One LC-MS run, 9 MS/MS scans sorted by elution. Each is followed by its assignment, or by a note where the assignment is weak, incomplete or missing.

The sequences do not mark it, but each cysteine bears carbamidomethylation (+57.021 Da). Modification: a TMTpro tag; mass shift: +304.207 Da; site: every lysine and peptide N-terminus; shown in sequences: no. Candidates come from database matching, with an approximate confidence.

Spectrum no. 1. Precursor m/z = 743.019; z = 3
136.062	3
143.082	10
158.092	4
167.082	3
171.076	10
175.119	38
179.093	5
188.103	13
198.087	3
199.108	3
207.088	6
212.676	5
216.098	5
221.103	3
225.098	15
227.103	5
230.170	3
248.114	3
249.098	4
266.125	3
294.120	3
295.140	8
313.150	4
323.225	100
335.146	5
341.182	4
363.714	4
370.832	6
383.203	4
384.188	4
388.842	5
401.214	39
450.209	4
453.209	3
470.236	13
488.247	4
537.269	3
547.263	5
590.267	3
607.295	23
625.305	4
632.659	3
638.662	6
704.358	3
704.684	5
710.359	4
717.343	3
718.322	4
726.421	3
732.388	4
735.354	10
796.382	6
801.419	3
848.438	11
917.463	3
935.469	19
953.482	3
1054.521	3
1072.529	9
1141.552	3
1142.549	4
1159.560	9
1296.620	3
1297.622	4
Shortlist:
1. NTPSQHSHSIQHS[Phospho]PER at M+1 (strong)
Formula: C83[13C]7H142N29[15N]2O33P
Intensity explained: 40%
Protein: Bcl-2-associated transcription factor 1 (Bclaf1, Q8K019)
Position in protein: 255-270
Fragment assignments:
* 158.09 = y1-17
* 175.12 = y1
* 295.14 = int PSQ-18
* 313.15 = int PSQ
* 383.20 = y3-18
* 384.19 = y3-17
* 401.21 = y3
* 450.21 = int PSQH
* 470.24 = y4-98
* 607.30 = y5-98
* 735.35 = y6-98
* 848.44 = y7-98
* 935.47 = y8-98
* 1072.53 = y9-98
* 1159.56 = y10-98
* 1296.62 = y11-98
* 1297.62 = y11-98 isotope

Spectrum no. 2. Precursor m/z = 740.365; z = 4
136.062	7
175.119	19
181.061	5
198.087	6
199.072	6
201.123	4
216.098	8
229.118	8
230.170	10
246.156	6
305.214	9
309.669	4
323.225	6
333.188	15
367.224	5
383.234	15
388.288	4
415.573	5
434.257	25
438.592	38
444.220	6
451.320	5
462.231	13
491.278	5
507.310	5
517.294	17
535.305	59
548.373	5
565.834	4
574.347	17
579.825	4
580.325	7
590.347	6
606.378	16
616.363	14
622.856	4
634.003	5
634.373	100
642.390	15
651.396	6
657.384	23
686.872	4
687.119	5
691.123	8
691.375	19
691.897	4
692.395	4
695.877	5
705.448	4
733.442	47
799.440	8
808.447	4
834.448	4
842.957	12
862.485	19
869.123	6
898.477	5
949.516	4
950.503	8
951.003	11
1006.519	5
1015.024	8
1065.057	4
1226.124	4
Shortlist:
1. ETVVESQS[Phospho]SQSPS[Phospho]PKRESAR at M+1 (weak)
2. ETVVESQSSQS[Phospho]PS[Phospho]PKRESAR at M+1 (weak)
3. ETVVESQSS[Phospho]QSPS[Phospho]PKRESAR at M+1 (very weak)
Protein: MKIAA3013 protein (Scaf11, Q6ZPE9)
Position in protein: 874-893
Fragment assignments, assuming the first:
* 175.12 = y1
* 198.09 = int SQ-18
* 201.12 = int TV
* 216.10 = int SQ
* 229.12 = int VE
* 246.16 = y2
* 305.21 = cleaved tag
* 309.67 = y5^2
* 333.19 = y3
* 383.23 = y7^3
* 434.26 = b1
* 444.22 = y4-18
* 462.23 = y4
* 507.31 = a2
* 517.29 = b2-18
* 535.31 = b2
* 565.83 = y7-17^2
* 574.35 = y7^2
* 606.38 = a3
* 616.36 = b3-18
* 634.37 = b3
* 657.38 = y9-98^2
* 705.45 = a4
* 733.44 = b4
* 808.45 = y12-98^2
* 862.49 = b5
* 949.52 = b6

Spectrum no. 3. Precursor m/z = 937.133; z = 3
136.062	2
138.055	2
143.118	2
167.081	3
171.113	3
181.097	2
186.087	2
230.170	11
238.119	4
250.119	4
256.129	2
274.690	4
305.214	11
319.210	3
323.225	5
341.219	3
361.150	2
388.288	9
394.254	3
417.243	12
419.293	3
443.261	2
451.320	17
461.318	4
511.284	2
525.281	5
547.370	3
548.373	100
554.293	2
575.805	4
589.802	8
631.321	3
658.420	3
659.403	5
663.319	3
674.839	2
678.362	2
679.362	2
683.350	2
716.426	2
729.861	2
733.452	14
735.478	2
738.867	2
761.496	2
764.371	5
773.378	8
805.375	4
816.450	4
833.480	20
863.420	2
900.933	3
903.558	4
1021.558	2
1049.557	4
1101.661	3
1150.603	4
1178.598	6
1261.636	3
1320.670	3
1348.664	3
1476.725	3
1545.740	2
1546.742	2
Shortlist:
1. RLSGDSEEM[Oxidation]SQS[Phospho]PTGLGQPK at M+1 (strong)
2. RLSGDSEEM[Oxidation]S[Phospho]QSPTGLGQPK at M+1 (very weak)
Formula: C101[13C]14H193N28[15N]4O44PS
Intensity explained: 71%
Protein: Bromodomain adjacent to zinc finger domain protein 2A (Baz2a, Q91YE5)
Position in protein: 1372-1391
Fragment assignments, assuming the first:
* 143.12 = int GL-28
* 171.11 = int GL
* 186.09 = int GQ
* 238.12 = int PTG-18
* 256.13 = int PTG
* 274.69 = y2^2
* 305.21 = cleaved tag
* 417.24 = b5^2
* 451.32 = y1
* 461.32 = b1
* 525.28 = b7^2
* 548.37 = y2
* 554.29 = int PTGLGQ
* 589.80 = b8^2
* 658.42 = y3-18
* 659.40 = y3-17
* 663.32 = b9^2
* 716.43 = y4-17
* 733.45 = y4
* 805.38 = b12-98^2
* 816.45 = b5-17
* 833.48 = b5
* 903.56 = y6
* 1021.56 = a7
* 1049.56 = b7
* 1101.66 = y8
* 1150.60 = a8
* 1178.60 = b8
* 1261.64 = b9-64
* 1348.66 = b10-64
* 1476.73 = b11-64

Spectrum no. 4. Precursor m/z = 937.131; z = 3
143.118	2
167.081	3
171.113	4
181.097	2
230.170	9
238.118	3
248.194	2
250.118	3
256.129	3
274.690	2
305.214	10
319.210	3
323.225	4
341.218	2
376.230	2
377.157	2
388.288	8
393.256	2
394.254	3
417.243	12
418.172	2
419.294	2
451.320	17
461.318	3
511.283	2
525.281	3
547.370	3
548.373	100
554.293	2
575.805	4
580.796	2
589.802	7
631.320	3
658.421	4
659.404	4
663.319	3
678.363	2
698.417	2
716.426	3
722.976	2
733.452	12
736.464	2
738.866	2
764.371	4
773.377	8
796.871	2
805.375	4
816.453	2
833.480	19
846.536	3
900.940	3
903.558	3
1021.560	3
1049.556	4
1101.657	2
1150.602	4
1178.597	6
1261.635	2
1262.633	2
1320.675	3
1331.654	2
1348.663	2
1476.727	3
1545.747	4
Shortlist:
1. RLSGDSEEM[Oxidation]SQS[Phospho]PTGLGQPK at M+1 (strong)
2. RLSGDSEEM[Oxidation]S[Phospho]QSPTGLGQPK at M+1 (very weak)
Formula: C101[13C]14H193N28[15N]4O44PS
Intensity explained: 72%
Protein: Bromodomain adjacent to zinc finger domain protein 2A (Baz2a, Q91YE5)
Position in protein: 1372-1391
Fragment assignments, assuming the first:
* 143.12 = int GL-28
* 171.11 = int GL
* 238.12 = int PTG-18
* 256.13 = int PTG
* 274.69 = y2^2
* 305.21 = cleaved tag
* 417.24 = b5^2
* 451.32 = y1
* 461.32 = b1
* 525.28 = b7^2
* 548.37 = y2
* 554.29 = int PTGLGQ
* 580.80 = b8-18^2
* 589.80 = b8^2
* 658.42 = y3-18
* 659.40 = y3-17
* 663.32 = b9^2
* 716.43 = y4-17
* 733.45 = y4
* 805.38 = b12-98^2
* 816.45 = b5-17
* 833.48 = b5
* 846.54 = y5
* 903.56 = y6
* 1021.56 = a7
* 1049.56 = b7
* 1101.66 = y8
* 1150.60 = a8
* 1178.60 = b8
* 1261.64 = b9-64
* 1262.63 = b9-64 isotope
* 1348.66 = b10-64
* 1476.73 = b11-64

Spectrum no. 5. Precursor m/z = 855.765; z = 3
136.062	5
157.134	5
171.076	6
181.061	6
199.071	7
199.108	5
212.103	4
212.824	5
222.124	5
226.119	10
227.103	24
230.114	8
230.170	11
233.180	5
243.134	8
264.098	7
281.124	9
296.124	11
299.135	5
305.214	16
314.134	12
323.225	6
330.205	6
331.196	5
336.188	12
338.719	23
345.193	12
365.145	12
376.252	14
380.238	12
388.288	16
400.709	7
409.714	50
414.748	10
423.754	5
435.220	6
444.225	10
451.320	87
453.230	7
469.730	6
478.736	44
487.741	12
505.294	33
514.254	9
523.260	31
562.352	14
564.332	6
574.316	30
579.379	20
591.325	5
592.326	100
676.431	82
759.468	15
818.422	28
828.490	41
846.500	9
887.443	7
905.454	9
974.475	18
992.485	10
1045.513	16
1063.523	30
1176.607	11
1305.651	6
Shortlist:
1. AESPETSAVESTQST[Phospho]PQK (strong)
Formula: C92[13C]14H176N23[15N]4O43P
Intensity explained: 56%
Protein: Sister chromatid cohesion protein PDS5 homolog B (Pds5b, Q4VA53)
Position in protein: 1354-1371
Fragment assignments:
* 199.11 = int PE-28
* 212.10 = int TQ-18
* 226.12 = int PQ
* 227.10 = int PE
* 230.11 = int TQ
* 296.12 = int ESP-18
* 305.21 = cleaved tag
* 314.13 = int ESP
* 330.21 = y3-17^2
* 338.72 = y3^2
* 376.25 = b1
* 380.24 = y4-98^2
* 423.75 = y5-98^2
* 451.32 = y1
* 505.29 = b2
* 562.35 = y2-17
* 564.33 = a3
* 574.32 = b3-18
* 579.38 = y2
* 592.33 = b3
* 676.43 = y3
* 759.47 = y4-98
* 818.42 = b5
* 846.50 = y5-98
* 1176.61 = b9
* 1305.65 = b10

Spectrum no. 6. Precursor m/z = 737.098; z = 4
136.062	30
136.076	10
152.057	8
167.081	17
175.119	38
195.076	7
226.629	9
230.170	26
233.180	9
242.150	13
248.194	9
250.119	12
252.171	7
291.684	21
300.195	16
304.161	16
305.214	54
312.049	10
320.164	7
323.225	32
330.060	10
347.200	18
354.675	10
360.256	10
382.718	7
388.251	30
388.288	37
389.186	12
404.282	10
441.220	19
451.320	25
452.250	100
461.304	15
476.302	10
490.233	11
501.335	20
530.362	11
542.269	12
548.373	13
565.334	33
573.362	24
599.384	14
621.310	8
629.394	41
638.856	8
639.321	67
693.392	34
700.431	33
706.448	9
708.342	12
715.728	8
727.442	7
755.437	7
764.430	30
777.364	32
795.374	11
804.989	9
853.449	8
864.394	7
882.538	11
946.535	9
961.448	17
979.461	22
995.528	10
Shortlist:
1. M[Oxidation]LQAIS[Phospho]PKQS[Phospho]PSSS[Phospho]PTHER (strong)
Formula: C103[13C]14H198N29[15N]4O46P3S
Intensity explained: 49%
Protein: Choline-phosphate cytidylyltransferase A (Pcyt1a, P49586)
Position in protein: 310-328
Fragment assignments:
* 175.12 = y1
* 304.16 = y2
* 305.21 = cleaved tag
* 320.16 = y5^2
* 354.68 = y6-98^2
* 441.22 = y3
* 452.25 = b1
* 490.23 = y9-98^2
* 501.34 = b2-64
* 542.27 = y4
* 565.33 = b2
* 621.31 = y5-18
* 629.39 = b3-64
* 639.32 = y5
* 693.39 = b3
* 700.43 = b4-64
* 708.34 = y6-98
* 764.43 = b4
* 795.37 = y7-98
* 946.54 = b6-98
* 979.46 = y9-98

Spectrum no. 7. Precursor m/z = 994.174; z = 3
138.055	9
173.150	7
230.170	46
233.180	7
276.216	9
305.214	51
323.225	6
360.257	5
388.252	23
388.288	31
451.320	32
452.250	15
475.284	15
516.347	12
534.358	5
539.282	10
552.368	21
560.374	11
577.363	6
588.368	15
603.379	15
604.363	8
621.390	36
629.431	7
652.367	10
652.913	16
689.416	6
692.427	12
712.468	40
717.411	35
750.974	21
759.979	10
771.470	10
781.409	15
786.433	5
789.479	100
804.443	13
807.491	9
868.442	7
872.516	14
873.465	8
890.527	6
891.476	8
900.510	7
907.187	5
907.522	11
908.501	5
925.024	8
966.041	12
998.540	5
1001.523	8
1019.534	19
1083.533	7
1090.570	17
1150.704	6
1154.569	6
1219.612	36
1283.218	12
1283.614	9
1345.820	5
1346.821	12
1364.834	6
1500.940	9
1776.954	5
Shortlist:
1. M[Oxidation]SLESSQAEPVKT[Phospho]PAS[Phospho]TK at M+1 (strong)
2. M[Oxidation]SLESS[Phospho]QAEPVKTPAS[Phospho]TK at M+1 (very weak)
3. M[Oxidation]SLESSQAEPVKT[Phospho]PAST[Phospho]K at M+1 (very weak)
Formula: C103[13C]21H212N24[15N]6O46P2S
Intensity explained: 52%
Protein: Proliferation marker protein Ki-67 (Mki67, E9PVX6)
Fragment assignments, assuming the first:
* 305.21 = cleaved tag
* 451.32 = y1
* 452.25 = b1
* 475.28 = b2-64
* 534.36 = y2-18
* 539.28 = b2
* 552.37 = y2
* 588.37 = b3-64
* 621.39 = y3-98
* 629.43 = int PVK
* 652.37 = b3
* 692.43 = y4-98
* 717.41 = b4-64
* 781.41 = b4
* 789.48 = y5-98
* 804.44 = b5-64
* 868.44 = b5
* 891.48 = b6-64
* 1019.53 = b7-64
* 1083.53 = b7
* 1090.57 = b8-64
* 1154.57 = b8
* 1219.61 = b9-64
* 1283.61 = b9

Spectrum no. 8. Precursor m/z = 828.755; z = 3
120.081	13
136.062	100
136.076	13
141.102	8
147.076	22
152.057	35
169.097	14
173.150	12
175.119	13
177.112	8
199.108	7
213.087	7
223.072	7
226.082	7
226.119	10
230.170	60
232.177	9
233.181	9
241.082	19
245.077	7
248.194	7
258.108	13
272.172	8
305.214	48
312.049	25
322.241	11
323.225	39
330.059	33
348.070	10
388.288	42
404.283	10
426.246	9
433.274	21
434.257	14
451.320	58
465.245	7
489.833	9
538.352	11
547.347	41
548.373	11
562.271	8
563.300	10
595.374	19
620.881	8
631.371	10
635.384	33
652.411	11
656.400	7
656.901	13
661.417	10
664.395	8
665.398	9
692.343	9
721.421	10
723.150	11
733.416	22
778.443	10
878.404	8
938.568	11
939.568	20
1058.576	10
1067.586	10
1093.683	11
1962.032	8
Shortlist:
1. QKLDFAENS[Phospho]S[Phospho]GSK at M+1 (strong)
Formula: C83[13C]21H172N20[15N]6O38P2
Intensity explained: 25%
Protein: Proliferation marker protein Ki-67 (Mki67, E9PVX6)
Position in protein: 2246-2258
Fragment assignments:
* 120.08 = immonium F
* 305.21 = cleaved tag
* 433.27 = b1
* 451.32 = y1
* 489.83 = b3^2
* 538.35 = y2
* 547.35 = b4^2
* 595.37 = y3
* 620.88 = b5^2
* 656.40 = b6^2
* 656.90 = b6^2 isotope
* 664.40 = y4-98
* 665.40 = y4-98 isotope
* 1093.68 = b4

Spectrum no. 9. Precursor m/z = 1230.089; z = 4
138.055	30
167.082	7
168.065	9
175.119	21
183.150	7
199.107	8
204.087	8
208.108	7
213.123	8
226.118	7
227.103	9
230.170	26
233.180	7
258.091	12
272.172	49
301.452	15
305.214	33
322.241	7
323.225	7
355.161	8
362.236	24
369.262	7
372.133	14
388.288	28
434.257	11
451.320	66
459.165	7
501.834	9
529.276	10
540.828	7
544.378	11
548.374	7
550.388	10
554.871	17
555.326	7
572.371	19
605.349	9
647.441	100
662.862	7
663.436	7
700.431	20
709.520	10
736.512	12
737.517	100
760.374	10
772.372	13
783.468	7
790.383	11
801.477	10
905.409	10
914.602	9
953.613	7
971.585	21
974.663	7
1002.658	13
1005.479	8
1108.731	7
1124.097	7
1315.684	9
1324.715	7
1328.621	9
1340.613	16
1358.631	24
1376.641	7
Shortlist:
1. GPIQTLGHTDESASDKGPTQMPCNSLQPEQVDSFQSS[Phospho]PR at M+2 (moderate)
2. GPIQTLGHTDESASDKGPTQMPCNSLQPEQVDSFQS[Phospho]SPR at M+2 (very weak)
3. GPIQTLGHTDESASDKGPTQMPCNSLQPEQVDS[Phospho]FQSSPR at M+2 (very weak)
Protein: Proliferation marker protein Ki-67 (Mki67, E9PVX6)
Position in protein: 2744-2782
Fragment assignments, assuming the first:
* 175.12 = y1
* 272.17 = y2
* 305.21 = cleaved tag
* 355.16 = int QPE
* 362.24 = b1
* 372.13 = int PCN
* 459.17 = int PCNS
* 544.38 = a3
* 572.37 = b3
* 605.35 = b9^2
* 662.86 = b10^2
* 700.43 = b4
* 783.47 = b5-18
* 790.38 = y7-98
* 801.48 = b5
* 905.41 = y8-98
* 971.59 = b7
* 1324.72 = b10
* 1358.63 = y12-98

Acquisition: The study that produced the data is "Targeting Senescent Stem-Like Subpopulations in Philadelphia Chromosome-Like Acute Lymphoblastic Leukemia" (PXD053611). The sample was obtained from Mus musculus. Conditions of this sample: run type: fraction series; material: leukemia cells from xenograft; health: CRLF2-rearranged Ph-like B-cell acute lymphoblastic leukemia; treatment: ruxolitinib in vivo; extract: TiO2 phosphopeptide enrichment; mixed channels: ruxolitinib 0, 3, 7, 28, 56 days in two xenograft models; fraction: 2. The proteins had been digested by trypsin. Instrument: Q Exactive HF (fragmentation by HCD).